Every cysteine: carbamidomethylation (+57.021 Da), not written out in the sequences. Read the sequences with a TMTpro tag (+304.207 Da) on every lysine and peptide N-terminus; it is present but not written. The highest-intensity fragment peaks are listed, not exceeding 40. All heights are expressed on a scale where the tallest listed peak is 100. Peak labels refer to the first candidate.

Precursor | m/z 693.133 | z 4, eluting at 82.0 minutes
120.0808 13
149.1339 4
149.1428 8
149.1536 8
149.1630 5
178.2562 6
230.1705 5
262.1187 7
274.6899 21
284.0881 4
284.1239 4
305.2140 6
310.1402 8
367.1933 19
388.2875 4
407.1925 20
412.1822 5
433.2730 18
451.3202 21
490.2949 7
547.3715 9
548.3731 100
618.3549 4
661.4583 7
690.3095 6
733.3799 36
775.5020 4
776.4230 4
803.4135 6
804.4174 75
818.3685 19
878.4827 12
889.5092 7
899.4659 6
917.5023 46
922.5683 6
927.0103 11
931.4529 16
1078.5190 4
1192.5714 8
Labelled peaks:
451.3202 → y1 +K
548.3731 → y2 +P
274.6899 → y2²⁺
661.4583 → y3 +L
775.5020 → y4 +N
922.5683 → y5 +F
878.4827 → y13²⁺
927.0103 → y14²⁺ +P
433.2730 → b1 +Q
490.2949 → b2 +G
618.3549 → b3 +Q
733.3799 → b4 +D
804.4174 → b5 +A
917.5023 → b6 +I
776.4230 → a5
889.5092 → a6
262.1187 → int(FN)
284.1239 → int(PGE)
310.1402 → int(PPD)
407.1925 → int(PPPD)
412.1822 → int(PGEQ)
120.0808 → Imm-F
305.2140 → intact tag
Possible sequences:
#1 QGQDAIPPPDPGEQIFNLPK (very strong)
PTMs: only the fixed ones
Formula: C113[13C]14H199N27[15N]4O37
Calculated mass: 2768.4994 Da
Matched intensity: 76%
Backbone bonds with an ion: 12 of 19
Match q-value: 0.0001
Protein match: Microtubule-associated protein RP/EB family member 2 (Mapre2, Q8R001)
Species: Mus musculus
Neutral mass: 2768.503 Da
Residues whose order the peaks leave open: P8-I15

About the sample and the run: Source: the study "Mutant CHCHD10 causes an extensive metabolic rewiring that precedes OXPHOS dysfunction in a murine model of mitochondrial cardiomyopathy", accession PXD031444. The origin of the sample is Mus musculus. The sample: material: heart. The enzyme used for digestion was trypsin. Instrument: Orbitrap Fusion Lumos, HCD.